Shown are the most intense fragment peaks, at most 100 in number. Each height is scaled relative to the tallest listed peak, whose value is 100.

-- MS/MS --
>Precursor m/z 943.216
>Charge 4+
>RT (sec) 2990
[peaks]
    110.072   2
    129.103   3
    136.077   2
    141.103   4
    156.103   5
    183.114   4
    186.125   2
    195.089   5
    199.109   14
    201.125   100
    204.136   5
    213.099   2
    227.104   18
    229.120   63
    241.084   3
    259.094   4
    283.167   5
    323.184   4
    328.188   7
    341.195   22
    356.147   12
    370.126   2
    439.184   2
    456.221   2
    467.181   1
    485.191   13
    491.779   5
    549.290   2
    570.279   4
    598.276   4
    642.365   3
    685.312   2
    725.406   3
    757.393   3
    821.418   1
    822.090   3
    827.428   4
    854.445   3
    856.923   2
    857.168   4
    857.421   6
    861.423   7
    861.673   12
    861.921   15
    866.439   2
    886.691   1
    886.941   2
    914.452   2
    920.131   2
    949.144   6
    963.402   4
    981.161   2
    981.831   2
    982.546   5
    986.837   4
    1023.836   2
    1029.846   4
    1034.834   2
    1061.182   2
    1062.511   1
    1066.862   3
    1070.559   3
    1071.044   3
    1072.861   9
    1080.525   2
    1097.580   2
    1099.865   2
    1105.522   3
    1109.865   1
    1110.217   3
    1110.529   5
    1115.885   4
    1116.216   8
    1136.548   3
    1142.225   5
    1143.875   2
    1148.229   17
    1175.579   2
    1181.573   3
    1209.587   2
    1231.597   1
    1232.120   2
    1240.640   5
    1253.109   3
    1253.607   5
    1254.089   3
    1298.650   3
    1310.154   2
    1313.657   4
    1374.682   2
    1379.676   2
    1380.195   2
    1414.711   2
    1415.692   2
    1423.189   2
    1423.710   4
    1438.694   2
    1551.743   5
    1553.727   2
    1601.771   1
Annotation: 110.072 (imm. H); 129.103 (y1-H2O+); 136.077 (imm. Y); 186.125 (y2-H2O+); 195.089 (int HG); 199.109 (int PE-CO); 201.125 (a2+); 204.136 (y2+); 227.104 (int PE); 229.120 (b2+); 241.084 (int EE-H2O); 259.094 (int EE); 323.184 (y3-H2O+); 328.188 (b3+); 341.195 (y3+); 356.147 (int PEE); 456.221 (y4+); 485.191 (int PEEE); 491.779 (y8++); 549.290 (y9++); 598.276 (int PEEEL); 685.312 (int PEEELS); 725.406 (y6+); 757.393 (y13++); 827.428 (y21+++); 854.445 (y7+); 861.423 (y29++++); 861.673 (y29++++ 13C); 861.921 (y29++++ 13C2); 920.131 (y23+++); 949.144 (y24+++); 982.546 (y8+); 986.837 (y25+++); 1029.846 (y26+++); 1072.861 (y27+++); 1097.580 (y9+); 1115.885 (y28+++); 1116.216 (y28+++ 13C); 1143.875 (b29+++); 1148.229 (y29+++); 1209.587 (y10-NH3+); 1232.120 (y21-NH3++); 1240.640 (y21++); 1313.657 (y11+); 1379.676 (y23++); 1414.711 (y24-NH3++); 1423.189 (y24++)
Peptide candidates:
* DIVPEEELSYDYSGRYLNLTVSEDKERLDHGK: 99%
Molecular formula: C164H253N43O59 | Calculated monoisotopic mass: 3768.8119 Da | Share of listed intensity explained: 75% | Source protein: Histone-lysine N-methyltransferase SETMAR (SETMAR, Q53H47) | Organism: Homo sapiens | Order not fixed by the main ion series: D1-I2, Y10-D11, Y12-L19, T20-V21, S22-E23, R27-L28, G31-K32

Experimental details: The sample was prepared from Homo sapiens. Protein digestion was performed with trypsin. Fragmentation | HCD.